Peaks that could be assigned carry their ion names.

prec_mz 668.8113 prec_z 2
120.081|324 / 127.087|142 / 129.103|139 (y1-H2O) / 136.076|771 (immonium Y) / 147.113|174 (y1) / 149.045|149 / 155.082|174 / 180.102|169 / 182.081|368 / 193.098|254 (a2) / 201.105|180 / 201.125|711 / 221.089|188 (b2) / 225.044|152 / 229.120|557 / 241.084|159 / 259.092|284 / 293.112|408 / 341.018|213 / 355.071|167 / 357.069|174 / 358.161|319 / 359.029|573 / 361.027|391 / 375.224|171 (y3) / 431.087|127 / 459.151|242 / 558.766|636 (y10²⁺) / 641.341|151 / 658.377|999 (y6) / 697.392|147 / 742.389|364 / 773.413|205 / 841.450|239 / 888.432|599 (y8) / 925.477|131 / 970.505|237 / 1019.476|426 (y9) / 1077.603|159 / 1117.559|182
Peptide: YGPMDDPSVVEK
Estimated probability: 0.99
Alternatives: none close
PTMs: none
Formula: C58H89N13O21S
Calculated monoisotopic mass: 1335.6017 Da
Share of listed intensity explained: 36%
Bond coverage: 6 of 11
Organism: Danio rerio
Neutral mass: 1335.608 Da
Stretches of unproven order: Y1-G2, P7-V9, V10-E11

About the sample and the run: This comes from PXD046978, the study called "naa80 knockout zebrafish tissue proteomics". The sample comes from Danio rerio. Recorded for this sample: material: gut; genotype: wild type. Digestion: trypsin. Data were collected with HCD fragmentation on Orbitrap Exploris 480.